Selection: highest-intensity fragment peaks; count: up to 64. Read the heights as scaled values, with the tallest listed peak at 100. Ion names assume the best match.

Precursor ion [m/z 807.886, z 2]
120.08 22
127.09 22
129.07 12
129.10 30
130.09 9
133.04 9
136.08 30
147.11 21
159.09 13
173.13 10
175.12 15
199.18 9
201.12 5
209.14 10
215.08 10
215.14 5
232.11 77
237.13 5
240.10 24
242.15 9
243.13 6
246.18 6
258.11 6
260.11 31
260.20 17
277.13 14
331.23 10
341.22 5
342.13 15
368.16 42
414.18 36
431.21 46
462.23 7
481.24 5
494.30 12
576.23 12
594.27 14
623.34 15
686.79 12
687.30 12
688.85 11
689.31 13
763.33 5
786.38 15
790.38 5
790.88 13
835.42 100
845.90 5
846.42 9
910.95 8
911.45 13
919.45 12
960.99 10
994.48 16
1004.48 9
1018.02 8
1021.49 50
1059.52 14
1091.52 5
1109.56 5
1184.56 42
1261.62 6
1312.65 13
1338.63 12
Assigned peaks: [(129.10, "y1-H2O"), (130.09, "y1-NH3"), (133.04, "imm(C(cam))"), (136.08, "imm(Y)"), (147.11, "y1"), (159.09, "imm(W)"), (260.20, "y2"), (331.23, "y3"), (342.13, "PDE internal"), (414.18, "b3-NH3"), (431.21, "b3"), (494.30, "y4"), (576.23, "PDEYA internal"), (594.27, "b4"), (623.34, "y5"), (689.31, "PDEYAL internal"), (763.33, "b5-NH3"), (835.42, "y7"), (1004.48, "y8-NH3"), (1021.49, "y8"), (1184.56, "y9"), (1312.65, "y10")]
Possible peptides: {"(+43.01)-C(+57.02)VKYWPDEYALK": 0.98}
Mods: carbamylation on the N-terminus and carbamidomethylation on C1; Species: Homo sapiens

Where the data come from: The sample analysed here came from Homo sapiens. Sample conditions: strain: LoVo. Proteins were cut into peptides with trypsin. Precursor fragmentation: HCD.